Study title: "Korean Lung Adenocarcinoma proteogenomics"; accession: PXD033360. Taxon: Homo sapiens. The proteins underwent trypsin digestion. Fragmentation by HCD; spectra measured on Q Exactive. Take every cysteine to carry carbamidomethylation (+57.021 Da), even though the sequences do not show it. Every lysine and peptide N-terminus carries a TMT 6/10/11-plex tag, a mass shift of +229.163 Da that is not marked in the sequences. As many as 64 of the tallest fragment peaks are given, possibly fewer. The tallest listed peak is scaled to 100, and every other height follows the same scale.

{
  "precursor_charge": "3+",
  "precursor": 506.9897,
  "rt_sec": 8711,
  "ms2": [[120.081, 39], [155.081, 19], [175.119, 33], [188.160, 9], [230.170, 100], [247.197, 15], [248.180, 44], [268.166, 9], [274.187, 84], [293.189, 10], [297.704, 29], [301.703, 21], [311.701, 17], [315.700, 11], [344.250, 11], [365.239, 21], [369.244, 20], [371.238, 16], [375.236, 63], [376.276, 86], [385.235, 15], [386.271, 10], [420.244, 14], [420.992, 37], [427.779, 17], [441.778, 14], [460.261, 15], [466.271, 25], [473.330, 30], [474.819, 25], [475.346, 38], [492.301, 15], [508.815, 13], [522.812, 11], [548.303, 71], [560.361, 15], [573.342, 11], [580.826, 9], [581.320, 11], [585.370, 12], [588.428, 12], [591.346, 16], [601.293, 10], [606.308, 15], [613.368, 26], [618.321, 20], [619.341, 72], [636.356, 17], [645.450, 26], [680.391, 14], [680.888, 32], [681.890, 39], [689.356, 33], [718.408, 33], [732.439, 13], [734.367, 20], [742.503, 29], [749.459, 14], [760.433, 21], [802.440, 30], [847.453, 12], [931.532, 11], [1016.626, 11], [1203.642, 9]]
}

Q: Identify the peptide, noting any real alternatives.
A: RPFFPGLVK (prob. 0.99)

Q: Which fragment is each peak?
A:
376.276,y1
475.346,y2
588.428,y3
645.450,y4
742.503,y5
386.271,b1
315.700,b3^2+
931.532,b6
466.271,b6^2+
522.812,b7^2+
613.368,b3-NH3
760.433,b4-NH3
268.166,int. PGL
120.081,Imm-F
230.170,cleaved tag

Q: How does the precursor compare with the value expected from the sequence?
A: Theoretical m/z 506.9902; mass error -1.0 ppm.

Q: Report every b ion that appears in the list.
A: b1, b3, b6 and b7.